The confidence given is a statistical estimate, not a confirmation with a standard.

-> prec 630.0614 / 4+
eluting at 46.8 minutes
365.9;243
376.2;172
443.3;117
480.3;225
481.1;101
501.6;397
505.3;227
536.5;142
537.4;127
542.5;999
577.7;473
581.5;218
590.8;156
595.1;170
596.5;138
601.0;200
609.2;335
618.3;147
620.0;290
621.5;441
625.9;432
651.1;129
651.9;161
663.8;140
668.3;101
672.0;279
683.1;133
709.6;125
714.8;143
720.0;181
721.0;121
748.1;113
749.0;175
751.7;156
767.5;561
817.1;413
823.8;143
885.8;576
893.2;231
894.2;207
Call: (tmt)-LAYSNDGEHWMVHQDEK(tmt) (confidence 0.99)
Modified residues: a TMT 6/10/11-plex tag on the N-terminus and a TMT 6/10/11-plex tag on K17
Formula: C105[13C]8H167N27[15N]2O34S
Share of listed intensity explained: 36%
Backbone bonds with an ion: 8 of 16
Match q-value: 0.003
Species: Mus musculus
Measured neutral mass: 2516.216 Da
Residues the ladder does not order: L1-D6, G7-E8, W10-M11, Q14-D15
Fragment matches:
365.9;243 "?"
376.2;172 "y1"
443.3;117 "y5++"
480.3;225 "?"
481.1;101 "?"
501.6;397 "?"
505.3;227 "y2"
536.5;142 "?"
537.4;127 "?"
542.5;999 "y11+++"
577.7;473 "?"
581.5;218 "?"
590.8;156 "?"
595.1;170 "?"
596.5;138 "?"
601.0;200 "?"
609.2;335 "b9++"
618.3;147 "?"
620.0;290 "?"
621.5;441 "?"
625.9;432 "?"
651.1;129 "?"
651.9;161 "?"
663.8;140 "?"
668.3;101 "?"
672.0;279 "?"
683.1;133 "?"
709.6;125 "?"
714.8;143 "?"
720.0;181 "y9++"
721.0;121 "?"
748.1;113 "?"
749.0;175 "?"
751.7;156 "?"
767.5;561 "b11++"
817.1;413 "b12++"
823.8;143 "?"
885.8;576 "b13++"
893.2;231 "?"
894.2;207 "?"

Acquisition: Sample: Mus musculus. Enzymatic digestion was performed using trypsin. Fragmentation was done with CID. Fragment tolerance: 0.5 m/z.